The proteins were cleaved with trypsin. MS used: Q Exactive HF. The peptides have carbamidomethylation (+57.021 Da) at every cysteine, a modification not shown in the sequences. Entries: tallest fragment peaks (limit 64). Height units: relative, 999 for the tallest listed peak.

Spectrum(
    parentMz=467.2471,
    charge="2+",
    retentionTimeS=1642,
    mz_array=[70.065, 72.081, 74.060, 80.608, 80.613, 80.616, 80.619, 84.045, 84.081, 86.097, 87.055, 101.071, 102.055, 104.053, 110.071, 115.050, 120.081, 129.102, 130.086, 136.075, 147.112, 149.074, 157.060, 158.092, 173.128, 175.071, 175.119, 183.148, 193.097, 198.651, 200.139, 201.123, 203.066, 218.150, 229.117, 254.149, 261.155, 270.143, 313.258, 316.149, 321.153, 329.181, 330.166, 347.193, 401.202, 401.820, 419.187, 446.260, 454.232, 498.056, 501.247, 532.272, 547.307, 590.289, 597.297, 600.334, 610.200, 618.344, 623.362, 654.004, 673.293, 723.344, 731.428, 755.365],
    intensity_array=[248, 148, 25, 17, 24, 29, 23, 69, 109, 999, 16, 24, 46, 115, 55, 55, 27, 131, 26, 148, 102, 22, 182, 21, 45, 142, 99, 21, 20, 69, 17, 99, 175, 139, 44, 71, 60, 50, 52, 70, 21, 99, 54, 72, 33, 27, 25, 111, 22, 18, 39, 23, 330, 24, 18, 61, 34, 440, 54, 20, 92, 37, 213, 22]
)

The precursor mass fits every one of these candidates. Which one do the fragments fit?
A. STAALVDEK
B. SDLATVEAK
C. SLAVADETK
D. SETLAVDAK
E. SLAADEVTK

Choice B (SDLATVEAK). Matching the b and y ions to the spectrum gives 1 for A, 9 for B, 2 for C, 2 for D and 2 for E.

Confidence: very strong
Fragment annotation: {"72.081": "immonium V", "74.060": "immonium T", "84.045": "immonium E-H2O", "84.081": "immonium K-NH3", "86.097": "immonium L/I", "102.055": "immonium E", "129.102": "y1-H2O", "130.086": "y1-NH3", "147.112": "y1", "175.071": "a2", "200.139": "y2-H2O", "201.123": "y2-NH3", "203.066": "b2", "218.150": "y2", "229.117": "DL internal", "316.149": "b3", "329.181": "y3-H2O", "330.166": "y3-NH3", "347.193": "y3", "401.202": "DLAT internal", "446.260": "y4", "547.307": "y5", "600.334": "y6-H2O", "618.344": "y6", "731.428": "y7"}